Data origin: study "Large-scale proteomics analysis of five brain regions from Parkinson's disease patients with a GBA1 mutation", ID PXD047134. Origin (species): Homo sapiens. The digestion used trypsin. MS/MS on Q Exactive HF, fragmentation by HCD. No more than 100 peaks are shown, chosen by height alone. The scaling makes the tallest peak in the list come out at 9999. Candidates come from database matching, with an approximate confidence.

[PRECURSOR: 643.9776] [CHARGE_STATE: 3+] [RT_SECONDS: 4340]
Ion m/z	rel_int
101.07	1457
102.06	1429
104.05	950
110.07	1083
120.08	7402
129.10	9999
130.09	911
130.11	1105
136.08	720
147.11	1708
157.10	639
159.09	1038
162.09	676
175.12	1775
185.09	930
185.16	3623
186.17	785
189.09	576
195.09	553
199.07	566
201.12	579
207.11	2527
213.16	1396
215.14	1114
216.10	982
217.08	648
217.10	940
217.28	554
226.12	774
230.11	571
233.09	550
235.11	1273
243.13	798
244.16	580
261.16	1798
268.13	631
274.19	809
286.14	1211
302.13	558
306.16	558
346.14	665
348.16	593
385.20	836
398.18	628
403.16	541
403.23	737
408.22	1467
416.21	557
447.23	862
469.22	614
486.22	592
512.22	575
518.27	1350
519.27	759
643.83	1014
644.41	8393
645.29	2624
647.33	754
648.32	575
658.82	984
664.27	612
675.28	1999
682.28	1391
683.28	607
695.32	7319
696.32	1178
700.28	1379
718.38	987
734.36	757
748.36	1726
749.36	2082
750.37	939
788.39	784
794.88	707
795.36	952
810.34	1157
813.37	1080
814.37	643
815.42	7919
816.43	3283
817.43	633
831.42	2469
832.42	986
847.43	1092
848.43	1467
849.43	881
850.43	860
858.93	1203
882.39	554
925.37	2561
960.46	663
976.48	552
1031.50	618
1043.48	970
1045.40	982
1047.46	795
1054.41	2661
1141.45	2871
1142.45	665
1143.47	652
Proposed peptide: GHSETSTLSSQPSIDEVR (prob. 0.99)
Molecular formula: C78H128N24O33
Precursor mass error: +1.8 ppm
Share of listed intensity explained: 21%
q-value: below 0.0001
Residues the ladder does not order: G1-H2, S3-T5, S6-T7, S9-Q11, S13-D15
Peak labels: immonium Q 101.07; immonium E 102.06; immonium H 110.07; y1 175.12; b2 195.09; y2 274.19; b8-H2O^2+ 398.18; y3 403.23; y7^2+ 408.22; b5 512.22; b7-H2O 682.28; b7-H2O 13C 683.28; b7 700.28; y6 718.38; b8-H2O 795.36; b8 813.37; b8 13C 814.37; y7 815.42; y7 13C 816.43; y7 13C2 817.43; b9-H2O 882.39
Probably co-isolated: FSEDDPEYMR (2+, m/z 644.76): b2 235.11; y2 306.16; y3 469.22; y5 695.32; y6 810.34; y7 925.37; y8 1054.41; y9 1141.45